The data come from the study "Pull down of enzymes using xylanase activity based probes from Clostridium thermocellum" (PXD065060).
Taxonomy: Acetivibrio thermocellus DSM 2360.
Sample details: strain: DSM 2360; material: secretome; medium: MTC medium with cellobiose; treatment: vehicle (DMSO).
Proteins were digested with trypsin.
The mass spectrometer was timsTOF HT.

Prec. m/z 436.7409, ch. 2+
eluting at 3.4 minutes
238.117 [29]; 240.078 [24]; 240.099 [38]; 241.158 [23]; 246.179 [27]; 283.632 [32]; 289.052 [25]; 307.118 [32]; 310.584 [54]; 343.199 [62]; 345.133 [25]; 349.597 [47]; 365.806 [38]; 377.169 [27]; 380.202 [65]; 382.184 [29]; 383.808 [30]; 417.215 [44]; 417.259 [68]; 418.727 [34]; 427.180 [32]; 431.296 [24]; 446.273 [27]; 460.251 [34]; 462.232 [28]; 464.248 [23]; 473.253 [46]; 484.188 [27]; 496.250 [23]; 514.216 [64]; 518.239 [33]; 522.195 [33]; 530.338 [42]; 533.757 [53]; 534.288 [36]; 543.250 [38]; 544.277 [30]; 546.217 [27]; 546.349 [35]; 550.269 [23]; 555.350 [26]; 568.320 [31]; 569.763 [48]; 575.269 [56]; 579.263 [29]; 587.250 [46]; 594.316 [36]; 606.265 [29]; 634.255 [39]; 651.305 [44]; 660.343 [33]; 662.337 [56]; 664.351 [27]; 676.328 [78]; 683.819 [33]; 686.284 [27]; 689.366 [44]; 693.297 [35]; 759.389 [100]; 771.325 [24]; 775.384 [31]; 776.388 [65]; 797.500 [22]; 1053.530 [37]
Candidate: LPESAEVK, 90%
Molecular formula: C38H65N9O14
Monoisotopic mass: 871.4651 Da
Mass error: +2.5 ppm
Backbone bonds with an ion: 3 of 7
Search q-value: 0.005
Protein: Zinc-ribbon domain-containing protein (Cthe_2591, A3DIL2)
Location: 25-32
Residues whose order the peaks leave open: E3-E6, V7-K8
Fragment matches:
246.179	y2
662.337	y6
759.389	y7
380.202	y7^2